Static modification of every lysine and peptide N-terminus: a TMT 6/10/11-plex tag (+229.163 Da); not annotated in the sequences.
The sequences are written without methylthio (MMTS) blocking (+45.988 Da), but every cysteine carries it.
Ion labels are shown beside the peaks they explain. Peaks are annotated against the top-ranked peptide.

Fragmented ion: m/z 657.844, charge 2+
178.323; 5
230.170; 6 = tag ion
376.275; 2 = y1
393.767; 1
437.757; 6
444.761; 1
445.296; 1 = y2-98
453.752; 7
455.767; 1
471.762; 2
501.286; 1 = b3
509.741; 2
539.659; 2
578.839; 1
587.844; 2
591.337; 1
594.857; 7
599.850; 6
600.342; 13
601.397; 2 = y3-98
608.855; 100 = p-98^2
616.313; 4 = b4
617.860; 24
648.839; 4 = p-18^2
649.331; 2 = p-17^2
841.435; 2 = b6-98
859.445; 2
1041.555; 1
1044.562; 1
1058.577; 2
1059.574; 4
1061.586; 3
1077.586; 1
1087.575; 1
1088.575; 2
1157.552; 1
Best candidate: AAEDRS[Phospho]K
How sure: 0.99
Could also be: nothing close
PTMs: phosphorylation on S6 | Formula: C46[13C]8H94N13[15N]2O20P | Calculated monoisotopic mass: 1313.6746 Da | Intensity explained: 56% | Bonds covered: 3 of 6 | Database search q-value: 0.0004 | Species: Mus musculus | Measured neutral mass: 1313.673 Da

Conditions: This one is from Mus musculus. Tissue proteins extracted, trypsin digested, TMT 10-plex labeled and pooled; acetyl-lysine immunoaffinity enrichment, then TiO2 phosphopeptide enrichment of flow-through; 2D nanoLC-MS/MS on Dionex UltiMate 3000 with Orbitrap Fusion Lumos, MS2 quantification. Recorded for this sample: strain: C57BL/6J; material: quadriceps muscle; extract: TiO2 phosphopeptide enrichment (acetyl-lysine flow-through); sex: female; mixed groups: young, aged, aged + Corylin, pooled reference. enzyme=trypsin. The measurements were made on Orbitrap Fusion Lumos.